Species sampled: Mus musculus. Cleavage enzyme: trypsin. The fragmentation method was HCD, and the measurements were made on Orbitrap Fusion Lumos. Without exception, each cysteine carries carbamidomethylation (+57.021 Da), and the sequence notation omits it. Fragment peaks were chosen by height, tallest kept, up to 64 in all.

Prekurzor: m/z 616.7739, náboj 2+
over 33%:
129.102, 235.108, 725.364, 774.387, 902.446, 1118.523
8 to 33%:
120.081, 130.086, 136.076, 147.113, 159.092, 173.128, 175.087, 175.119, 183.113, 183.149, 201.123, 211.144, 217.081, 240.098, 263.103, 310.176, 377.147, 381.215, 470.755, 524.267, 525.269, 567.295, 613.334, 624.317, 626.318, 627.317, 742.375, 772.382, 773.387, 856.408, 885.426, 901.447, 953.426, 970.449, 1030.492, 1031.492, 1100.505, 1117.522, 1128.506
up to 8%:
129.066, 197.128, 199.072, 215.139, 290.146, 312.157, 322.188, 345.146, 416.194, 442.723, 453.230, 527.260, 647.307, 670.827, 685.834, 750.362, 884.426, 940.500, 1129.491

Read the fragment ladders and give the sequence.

With a charge of 2+, the precursor at m/z 616.7739 amounts to 1231.533 Da as a neutral molecule.

y ladder (C-terminus first), start = water + proton (19.018):
y1 147.113: +128.095 = K
y2 310.176: +163.063 = Y
y3 381.215: +71.039 = A
y4 567.295: +186.080 = W
y5 624.317: +57.022 = G
y6 725.364: +101.047 = T
y7 856.408: +131.044 = M
y8 970.449: +114.041 = N
y9 1117.522: +147.073 = F
Last y -> MH+ (whole peptide): 115.02 = D

b ladder, read from the N-terminal end, beginning with a proton (1.007):
b2 263.103: +262.096 = possibly D + F, or M + M (order not shown)
b3 377.147: +114.044 = N

The matched sequence, DFNMTGWAYK, has a theoretical mass of 1231.533 Da.

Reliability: near certain
Peak assignments: 147.113: y1 | 310.176: y2 | 381.215: y3 | 567.295: y4 | 624.317: y5 | 725.364: y6 | 856.408: y7 | 970.449: y8 | 1117.522: y9 | 263.103: b2 | 377.147: b3 | 129.102: y1-H2O | 130.086: y1-NH3 | 953.426: y8-NH3 | 235.108: a2 | 416.194: int. TGWA | 120.081: immonium F | 136.076: immonium Y | 159.092: immonium W